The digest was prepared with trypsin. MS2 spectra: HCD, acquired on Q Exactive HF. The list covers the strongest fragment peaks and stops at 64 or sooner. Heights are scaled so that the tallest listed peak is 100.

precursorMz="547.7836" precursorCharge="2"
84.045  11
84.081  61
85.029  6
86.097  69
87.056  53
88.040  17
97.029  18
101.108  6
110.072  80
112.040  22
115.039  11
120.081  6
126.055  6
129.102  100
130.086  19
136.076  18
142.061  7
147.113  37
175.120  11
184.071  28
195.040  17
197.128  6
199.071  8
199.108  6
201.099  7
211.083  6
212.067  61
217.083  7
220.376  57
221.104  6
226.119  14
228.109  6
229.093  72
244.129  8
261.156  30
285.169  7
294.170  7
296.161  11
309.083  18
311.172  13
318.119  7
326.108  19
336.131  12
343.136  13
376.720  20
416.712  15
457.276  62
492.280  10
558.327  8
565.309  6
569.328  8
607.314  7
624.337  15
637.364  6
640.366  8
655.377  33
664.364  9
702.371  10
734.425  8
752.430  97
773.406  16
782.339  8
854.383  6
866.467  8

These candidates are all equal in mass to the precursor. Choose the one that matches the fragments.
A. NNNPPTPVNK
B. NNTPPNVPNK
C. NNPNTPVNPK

Selected: A, NNNPPTPVNK.

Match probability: 99%
Fragment matches: imm. K-17 84.081, a(1) 87.056, imm. K 101.108, y(1)-18 129.102, y(1)-17 130.086, y(1) 147.113, int. PV 197.128, int. PT 199.108, a(2) 201.099, b(2)-18 211.083, b(2)-17 212.067, b(2) 229.093, y(2)-17 244.129, y(2) 261.156, int. PPT 296.161, int. PVN 311.172, b(3)-17 326.108, b(3) 343.136, y(7)^2 376.720, y(4) 457.276, int. PPTPV 492.280, y(5) 558.327, y(6)-18 637.364, y(6) 655.377, y(7)-18 734.425, y(7) 752.430, y(8) 866.467